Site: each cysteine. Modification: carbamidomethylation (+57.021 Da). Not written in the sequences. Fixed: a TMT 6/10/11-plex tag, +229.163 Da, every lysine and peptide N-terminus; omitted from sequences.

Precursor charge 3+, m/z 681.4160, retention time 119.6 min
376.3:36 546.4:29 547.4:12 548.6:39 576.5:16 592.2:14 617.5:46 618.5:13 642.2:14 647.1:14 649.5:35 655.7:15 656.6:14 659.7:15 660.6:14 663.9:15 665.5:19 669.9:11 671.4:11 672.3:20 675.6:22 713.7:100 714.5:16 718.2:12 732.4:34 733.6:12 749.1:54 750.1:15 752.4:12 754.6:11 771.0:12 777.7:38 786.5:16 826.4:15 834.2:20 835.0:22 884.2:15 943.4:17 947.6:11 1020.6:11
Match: RILGLAIESQDAGIK [99%]
Modified residues: only the fixed ones | Share of listed intensity explained: 57% | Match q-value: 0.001 | Measured neutral mass: 2041.226 Da
Peak assignments: 376.3 y1, 546.4 y3, 547.4 y3 isotope, 548.6 b8^2, 592.2 b9^2, 617.5 y4, 618.5 y4 isotope, 647.1 b10-H2O^2, 675.6 prec-H2O^3, 713.7 b11^2, 732.4 y5, 749.1 b12^2, 754.6 a5, 777.7 b13^2, 834.2 b14^2, 947.6 y7

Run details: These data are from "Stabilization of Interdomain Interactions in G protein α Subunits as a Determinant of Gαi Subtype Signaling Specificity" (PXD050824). The specimen is from Homo sapiens. Digestion was done with trypsin. For these measurements the instrument was Orbitrap Fusion and fragmentation was done by CID. Low-resolution MS/MS; allow 0.5 m/z on fragment masses.